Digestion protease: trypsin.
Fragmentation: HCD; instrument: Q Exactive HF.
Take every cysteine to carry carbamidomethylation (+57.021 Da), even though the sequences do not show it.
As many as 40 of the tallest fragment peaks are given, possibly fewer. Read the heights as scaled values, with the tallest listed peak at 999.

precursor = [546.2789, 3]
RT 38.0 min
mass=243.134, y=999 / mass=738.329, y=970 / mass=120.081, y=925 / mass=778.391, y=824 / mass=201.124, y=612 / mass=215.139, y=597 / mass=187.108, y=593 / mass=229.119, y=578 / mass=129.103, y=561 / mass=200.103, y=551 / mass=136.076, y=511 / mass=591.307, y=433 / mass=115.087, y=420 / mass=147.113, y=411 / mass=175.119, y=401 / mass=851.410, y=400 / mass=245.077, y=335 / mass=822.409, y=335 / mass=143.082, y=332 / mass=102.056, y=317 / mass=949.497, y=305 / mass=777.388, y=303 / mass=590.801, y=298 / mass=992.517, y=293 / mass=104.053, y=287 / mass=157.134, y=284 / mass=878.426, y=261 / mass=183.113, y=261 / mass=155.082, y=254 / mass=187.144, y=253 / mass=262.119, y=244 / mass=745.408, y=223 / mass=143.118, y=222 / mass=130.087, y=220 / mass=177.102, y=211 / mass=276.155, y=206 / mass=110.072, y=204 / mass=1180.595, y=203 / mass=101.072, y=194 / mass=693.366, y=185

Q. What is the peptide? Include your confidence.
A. {"LDEVSTGIENFREK": 0.99}

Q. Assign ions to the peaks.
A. [(102.056, "imm E"), (120.081, "imm F"), (129.103, "y1-18"), (130.087, "y1-17"), (147.113, "y1"), (201.124, "a2"), (229.119, "b2"), (276.155, "y2"), (590.801, "y10^2"), (591.307, "y10^2 M+1"), (693.366, "y5"), (822.409, "y6"), (992.517, "y8"), (1180.595, "y10")]

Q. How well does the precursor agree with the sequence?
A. The mass error is +2.7 ppm, as the calculated m/z is 546.2774.